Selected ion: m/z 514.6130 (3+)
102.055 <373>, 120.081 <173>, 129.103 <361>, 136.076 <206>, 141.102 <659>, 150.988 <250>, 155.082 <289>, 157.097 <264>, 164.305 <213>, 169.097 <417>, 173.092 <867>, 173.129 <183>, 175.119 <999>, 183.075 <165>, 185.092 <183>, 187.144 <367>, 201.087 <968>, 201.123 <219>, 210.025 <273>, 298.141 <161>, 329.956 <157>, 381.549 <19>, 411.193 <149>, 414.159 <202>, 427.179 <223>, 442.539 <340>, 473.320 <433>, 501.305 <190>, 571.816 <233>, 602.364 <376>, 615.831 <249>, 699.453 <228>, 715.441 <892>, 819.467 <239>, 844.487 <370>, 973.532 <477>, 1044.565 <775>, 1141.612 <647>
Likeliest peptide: EAISPAEELEGLKR, probability 99%
Modifications: none
Bond coverage: 9 of 13
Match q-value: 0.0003
Measured neutral mass: 1540.817 Da
Order taken from the database: E1-A2, I3-S4, G11-K13
Assignments:
102.055 <373> "a1+", 120.081 <173> "unknown", 129.103 <361> "unknown", 136.076 <206> "unknown", 141.102 <659> "internal PA-CO", 150.988 <250> "unknown", 155.082 <289> "unknown", 157.097 <264> "internal SP-CO", 164.305 <213> "unknown", 169.097 <417> "internal PA", 173.092 <867> "a2+", 173.129 <183> "internal IS-CO", 175.119 <999> "y1+", 183.075 <165> "b2-H2O+", 185.092 <183> "internal SP", 187.144 <367> "unknown", 201.087 <968> "b2+", 201.123 <219> "internal IS", 210.025 <273> "unknown", 298.141 <161> "internal PAE", 329.956 <157> "unknown", 381.549 <19> "unknown", 411.193 <149> "unknown", 414.159 <202> "unknown", 427.179 <223> "internal PAEE", 442.539 <340> "unknown", 473.320 <433> "y4+", 501.305 <190> "unknown", 571.816 <233> "unknown", 602.364 <376> "y5+", 615.831 <249> "unknown", 699.453 <228> "unknown", 715.441 <892> "y6+", 819.467 <239> "unknown", 844.487 <370> "y7+", 973.532 <477> "y8+", 1044.565 <775> "y9+", 1141.612 <647> "y10+"

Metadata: Sample details: material: cell pellet. The protease used was trypsin. Instrument of acquisition: Q Exactive.